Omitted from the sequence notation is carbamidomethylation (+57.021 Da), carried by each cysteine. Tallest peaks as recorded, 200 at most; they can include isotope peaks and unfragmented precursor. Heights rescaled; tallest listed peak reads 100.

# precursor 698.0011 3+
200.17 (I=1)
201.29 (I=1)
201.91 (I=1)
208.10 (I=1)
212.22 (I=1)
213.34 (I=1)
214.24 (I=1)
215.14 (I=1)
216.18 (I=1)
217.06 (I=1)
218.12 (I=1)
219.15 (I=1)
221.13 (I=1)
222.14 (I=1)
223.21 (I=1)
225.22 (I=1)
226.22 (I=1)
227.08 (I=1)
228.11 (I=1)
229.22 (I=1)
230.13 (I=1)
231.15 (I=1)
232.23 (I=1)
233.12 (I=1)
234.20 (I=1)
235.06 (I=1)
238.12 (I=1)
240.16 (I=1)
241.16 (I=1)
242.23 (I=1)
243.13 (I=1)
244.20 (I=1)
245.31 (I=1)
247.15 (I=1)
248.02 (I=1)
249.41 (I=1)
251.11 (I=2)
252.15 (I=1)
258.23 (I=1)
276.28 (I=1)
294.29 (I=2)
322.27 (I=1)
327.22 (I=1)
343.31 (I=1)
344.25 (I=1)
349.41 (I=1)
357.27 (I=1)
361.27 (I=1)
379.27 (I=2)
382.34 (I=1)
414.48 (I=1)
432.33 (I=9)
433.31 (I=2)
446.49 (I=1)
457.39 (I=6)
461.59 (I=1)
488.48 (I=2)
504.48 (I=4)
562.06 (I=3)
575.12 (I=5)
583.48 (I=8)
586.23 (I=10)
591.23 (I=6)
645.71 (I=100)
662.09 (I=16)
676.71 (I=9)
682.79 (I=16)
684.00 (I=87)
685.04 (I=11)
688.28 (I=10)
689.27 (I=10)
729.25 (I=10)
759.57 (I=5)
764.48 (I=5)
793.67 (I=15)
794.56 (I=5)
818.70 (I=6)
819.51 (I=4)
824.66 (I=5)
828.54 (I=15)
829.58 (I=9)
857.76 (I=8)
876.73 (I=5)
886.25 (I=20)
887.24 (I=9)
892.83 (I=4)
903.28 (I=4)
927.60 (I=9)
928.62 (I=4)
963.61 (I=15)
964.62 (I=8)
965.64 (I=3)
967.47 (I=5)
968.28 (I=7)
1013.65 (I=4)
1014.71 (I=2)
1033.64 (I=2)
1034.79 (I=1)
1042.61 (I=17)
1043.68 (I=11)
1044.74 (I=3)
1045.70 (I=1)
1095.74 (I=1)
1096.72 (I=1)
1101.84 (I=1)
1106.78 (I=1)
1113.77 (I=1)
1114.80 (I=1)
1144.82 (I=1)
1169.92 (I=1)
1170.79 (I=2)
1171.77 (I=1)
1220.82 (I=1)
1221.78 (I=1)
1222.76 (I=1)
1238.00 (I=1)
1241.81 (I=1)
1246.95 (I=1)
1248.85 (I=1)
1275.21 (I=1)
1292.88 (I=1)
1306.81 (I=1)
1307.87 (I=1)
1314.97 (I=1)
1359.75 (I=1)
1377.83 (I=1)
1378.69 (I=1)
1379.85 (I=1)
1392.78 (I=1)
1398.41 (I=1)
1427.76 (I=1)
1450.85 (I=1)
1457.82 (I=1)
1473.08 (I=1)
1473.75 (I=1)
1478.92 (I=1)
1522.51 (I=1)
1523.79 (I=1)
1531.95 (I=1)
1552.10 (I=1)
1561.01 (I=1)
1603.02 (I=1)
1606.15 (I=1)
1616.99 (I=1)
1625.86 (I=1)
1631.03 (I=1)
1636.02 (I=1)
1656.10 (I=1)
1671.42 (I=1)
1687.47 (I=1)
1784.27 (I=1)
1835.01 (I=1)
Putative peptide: (carb)-DYGKESQAKDVIEEYFK [fairly high, 85%]; another sequence or form [very low, 15%]
Mods: carbamylation on the N-terminus | Residues the ladder does not order: S6-K9, Y15-K17
Peak annotations:
ion	m/z
y3	457.39
b10++	583.48
y4 or y9++	586.23
y15+++	591.23
y16+++	645.71
y11-H2O++	676.71
b12++	689.27
y12++	729.25
y13++	793.67
b14++	818.70
y6	828.54
y6 13C	829.58
y14++	857.76
y15++	886.25
y7	927.60
y7 13C	928.62
y16++	967.47
y8	1042.61
y8 13C	1043.68

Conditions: Organisms in this study: Homo sapiens and Mus musculus. Conditions of this sample: method: CID, ion trap MS/MS peak list (MaxQuant). Proteins were subjected to digestion with trypsin. Expect fragment mass errors of up to 0.5 m/z.